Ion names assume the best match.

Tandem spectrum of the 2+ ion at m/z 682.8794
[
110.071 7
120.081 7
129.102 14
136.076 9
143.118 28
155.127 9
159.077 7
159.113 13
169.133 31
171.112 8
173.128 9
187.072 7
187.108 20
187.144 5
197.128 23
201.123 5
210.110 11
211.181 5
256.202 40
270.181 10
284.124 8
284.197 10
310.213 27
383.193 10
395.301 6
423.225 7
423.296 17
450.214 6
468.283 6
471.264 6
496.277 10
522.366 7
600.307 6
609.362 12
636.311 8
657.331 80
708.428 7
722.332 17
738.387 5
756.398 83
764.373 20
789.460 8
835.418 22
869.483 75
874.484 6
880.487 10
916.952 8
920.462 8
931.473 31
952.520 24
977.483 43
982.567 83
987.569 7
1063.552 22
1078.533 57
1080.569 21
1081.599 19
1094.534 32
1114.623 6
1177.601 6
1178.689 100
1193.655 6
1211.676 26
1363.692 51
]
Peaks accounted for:
155.127 → y(1)
471.264 → y(5)
600.307 → y(6)
657.331 → y(7)
756.398 → y(8)
869.483 → y(9)
982.567 → y(10)
1178.689 → y(12)
187.072 → b(2)
284.124 → b(3)
383.193 → b(4)
496.277 → b(5)
609.362 → b(6)
708.428 → b(7)
738.387 → y(8)-H2O
159.077 → a(2)
468.283 → a(5)
270.181 → LVG internal
310.213 → PVL internal
423.296 → PVLL internal
522.366 → PVLLV internal
Possible sequences:
1) GEPVLLVGETGTGK(+8.01) [99%]
Chemical formula: C53[13C]6H101N13[15N]2O21; Calculated mass: 1363.7438 Da; Intensity explained: 44%; Bond coverage: 9 of 13; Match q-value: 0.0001; Organism: Homo sapiens

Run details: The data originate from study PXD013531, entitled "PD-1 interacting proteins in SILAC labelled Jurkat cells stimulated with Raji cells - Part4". Taxon: Homo sapiens. The study identifies proteins that interact with PD-1 in Jurkat T cells expressing Twin-Strep-tagged PD-1 after contact with SILAC heavy-labelled Raji B cells, expressing or lacking PD-L1, that present the superantigen SEE. Cells were analysed before stimulation and after 2 min of stimulation, in three independent replicates. Experimental condition: strain: Jurkat T cells with heavy-labelled Raji B cells; material: PD-1-OST affinity-purified complexes from cell lysate; extract: Strep-Tactin affinity purification. Digestion protease: trypsin. MS instrument: Orbitrap Fusion Lumos. The software merged each recognised isotope cluster into one peak at charge 1.